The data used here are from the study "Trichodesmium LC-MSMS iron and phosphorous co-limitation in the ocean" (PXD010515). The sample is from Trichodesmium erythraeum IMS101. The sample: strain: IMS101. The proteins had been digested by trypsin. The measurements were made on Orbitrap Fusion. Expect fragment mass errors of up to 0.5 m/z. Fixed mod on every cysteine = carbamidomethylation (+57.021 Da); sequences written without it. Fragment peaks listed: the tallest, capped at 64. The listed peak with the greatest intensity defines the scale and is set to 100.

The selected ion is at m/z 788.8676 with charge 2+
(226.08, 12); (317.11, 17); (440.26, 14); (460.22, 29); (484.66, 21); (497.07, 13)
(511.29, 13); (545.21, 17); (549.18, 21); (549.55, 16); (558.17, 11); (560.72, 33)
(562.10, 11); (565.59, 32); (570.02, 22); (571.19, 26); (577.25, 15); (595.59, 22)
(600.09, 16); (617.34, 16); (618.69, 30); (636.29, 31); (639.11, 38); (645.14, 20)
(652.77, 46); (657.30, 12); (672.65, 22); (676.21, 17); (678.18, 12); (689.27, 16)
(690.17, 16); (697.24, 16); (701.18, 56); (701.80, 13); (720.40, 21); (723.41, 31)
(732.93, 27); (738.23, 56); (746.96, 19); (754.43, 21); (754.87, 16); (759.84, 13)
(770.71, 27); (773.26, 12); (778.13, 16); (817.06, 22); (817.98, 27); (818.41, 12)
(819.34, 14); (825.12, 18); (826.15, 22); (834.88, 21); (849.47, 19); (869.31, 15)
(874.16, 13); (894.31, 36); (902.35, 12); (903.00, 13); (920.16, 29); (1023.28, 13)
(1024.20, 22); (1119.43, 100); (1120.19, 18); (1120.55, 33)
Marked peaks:
460.22  y4
676.21  y6 +TD
894.31  y8 +SM
1119.43  y10 +PQ
560.72  y10^2+
558.17  y5-17
440.26  b5-18
Ranking:
- LSAGEPQSMTDVEGR - 99%
Modifications: none; Elemental formula: C63H105N19O26S; Calculated mass: 1575.7199 Da; Precursor error: +0.5 ppm; Explained intensity: 17%; Backbone bonds with an ion: 4 of 14; Protein: Cna B-type (Tery_3498, Q10YT6); Residues whose order the peaks leave open: L1-E5, P6-Q7, S8-M9, T10-D11, V12-R15